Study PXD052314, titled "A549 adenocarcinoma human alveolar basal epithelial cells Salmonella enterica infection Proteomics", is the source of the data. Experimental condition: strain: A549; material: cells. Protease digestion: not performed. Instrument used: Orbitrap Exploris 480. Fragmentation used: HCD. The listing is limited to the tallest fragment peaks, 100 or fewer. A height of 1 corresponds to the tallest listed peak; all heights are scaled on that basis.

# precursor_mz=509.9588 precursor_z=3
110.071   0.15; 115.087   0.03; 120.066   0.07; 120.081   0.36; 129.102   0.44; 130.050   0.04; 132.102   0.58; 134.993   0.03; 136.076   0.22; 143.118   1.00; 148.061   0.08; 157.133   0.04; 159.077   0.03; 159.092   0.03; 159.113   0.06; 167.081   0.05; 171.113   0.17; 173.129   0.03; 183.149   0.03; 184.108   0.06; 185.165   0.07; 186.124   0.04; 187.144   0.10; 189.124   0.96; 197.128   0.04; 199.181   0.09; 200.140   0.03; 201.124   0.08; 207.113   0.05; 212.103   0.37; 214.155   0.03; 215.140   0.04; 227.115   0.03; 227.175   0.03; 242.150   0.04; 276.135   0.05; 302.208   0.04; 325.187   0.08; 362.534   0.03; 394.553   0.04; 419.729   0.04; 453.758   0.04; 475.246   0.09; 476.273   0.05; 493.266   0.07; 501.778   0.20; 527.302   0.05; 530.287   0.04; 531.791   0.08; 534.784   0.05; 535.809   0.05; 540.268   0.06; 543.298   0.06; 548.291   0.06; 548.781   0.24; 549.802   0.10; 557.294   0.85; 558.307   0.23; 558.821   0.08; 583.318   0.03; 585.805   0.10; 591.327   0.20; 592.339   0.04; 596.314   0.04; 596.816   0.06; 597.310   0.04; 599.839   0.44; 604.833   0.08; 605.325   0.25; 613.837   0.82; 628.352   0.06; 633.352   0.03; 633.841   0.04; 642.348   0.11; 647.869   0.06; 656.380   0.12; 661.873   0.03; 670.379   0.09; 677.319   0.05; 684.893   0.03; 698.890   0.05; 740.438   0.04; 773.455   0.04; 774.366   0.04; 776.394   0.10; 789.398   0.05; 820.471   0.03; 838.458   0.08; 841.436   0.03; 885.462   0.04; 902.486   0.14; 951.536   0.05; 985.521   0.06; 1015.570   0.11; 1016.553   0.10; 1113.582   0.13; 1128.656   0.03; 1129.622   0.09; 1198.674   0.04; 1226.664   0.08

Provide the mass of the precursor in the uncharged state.
Taking the proton mass 1.00728 off the m/z and then multiplying by 3 gives 1526.855 Da.

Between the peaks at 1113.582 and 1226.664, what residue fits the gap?
The spacing comes out at 113.082. That corresponds to leucine or isoleucine (L/I), residue mass 113.084.

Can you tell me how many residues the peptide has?
It contains 13 residues.

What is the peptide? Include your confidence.
PNIKRNDFQLIGI
ID confidence: 99%

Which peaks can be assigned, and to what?
* 132.102 = y(1)
* 189.124 = y(2)
* 302.208 = y(3)
* 212.103 = b(2)
* 325.187 = b(3)
* 838.458 = b(7)
* 419.729 = b(7)²⁺
* 985.521 = b(8)
* 493.266 = b(8)²⁺
* 1113.582 = b(9)
* 557.294 = b(9)²⁺
* 1226.664 = b(10)
* 613.837 = b(10)²⁺
* 670.379 = b(11)²⁺
* 698.890 = b(12)²⁺
* 171.113 = y(2)-H2O
* 548.291 = b(9)-H2O²⁺
* 548.781 = b(9)-NH3²⁺
* 604.833 = b(10)-H2O²⁺
* 605.325 = b(10)-NH3²⁺
* 184.108 = a(2)
* 1198.674 = a(10)
* 199.181 = internal LI-CO
* 214.155 = internal QL-CO
* 227.175 = internal LI
* 242.150 = internal QL
* 276.135 = internal FQ
* 120.081 = imm. F